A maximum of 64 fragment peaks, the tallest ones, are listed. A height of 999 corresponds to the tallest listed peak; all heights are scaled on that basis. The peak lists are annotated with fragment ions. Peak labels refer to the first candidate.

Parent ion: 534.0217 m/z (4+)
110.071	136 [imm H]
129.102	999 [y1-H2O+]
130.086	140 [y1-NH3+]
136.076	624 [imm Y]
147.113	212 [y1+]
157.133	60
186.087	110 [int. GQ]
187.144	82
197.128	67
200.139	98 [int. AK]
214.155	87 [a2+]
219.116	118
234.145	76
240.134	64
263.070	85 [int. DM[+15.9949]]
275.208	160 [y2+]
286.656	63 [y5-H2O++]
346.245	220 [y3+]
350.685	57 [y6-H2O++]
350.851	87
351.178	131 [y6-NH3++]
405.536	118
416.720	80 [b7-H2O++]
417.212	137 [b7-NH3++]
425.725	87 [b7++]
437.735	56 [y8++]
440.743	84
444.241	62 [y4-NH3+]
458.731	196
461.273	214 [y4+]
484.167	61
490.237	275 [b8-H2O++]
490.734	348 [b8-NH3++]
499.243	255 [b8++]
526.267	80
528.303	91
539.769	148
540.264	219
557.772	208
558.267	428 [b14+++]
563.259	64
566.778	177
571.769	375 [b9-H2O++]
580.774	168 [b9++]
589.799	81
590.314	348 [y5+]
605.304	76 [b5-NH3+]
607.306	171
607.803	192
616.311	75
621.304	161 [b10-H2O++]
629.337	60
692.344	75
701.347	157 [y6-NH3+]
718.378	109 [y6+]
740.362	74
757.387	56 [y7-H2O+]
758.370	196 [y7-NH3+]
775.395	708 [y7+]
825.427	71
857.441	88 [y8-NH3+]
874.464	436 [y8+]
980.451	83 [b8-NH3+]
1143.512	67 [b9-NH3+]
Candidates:
  QLKDHLDM[+15.9949]YVVGQEDAKK (confidence 0.99)
Modifications: oxidation on M8
Formula: C92H149N25O31S
Calculated mass: 2132.0572 Da
Error: +0.2 ppm
Backbone bonds with an ion: 11 of 17
Measured neutral mass: 2132.058 Da
Stretches of unproven order: Q1-D7

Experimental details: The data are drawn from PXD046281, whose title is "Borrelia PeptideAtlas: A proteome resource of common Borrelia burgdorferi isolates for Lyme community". The sample analysed here came from Borreliella burgdorferi. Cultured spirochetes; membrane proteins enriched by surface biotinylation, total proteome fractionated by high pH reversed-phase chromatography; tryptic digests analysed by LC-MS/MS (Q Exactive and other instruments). Experimental condition: run type: fraction series; strain: B31-5A4; extract: total proteome, high pH reversed-phase fractionation; fraction: fraction 1.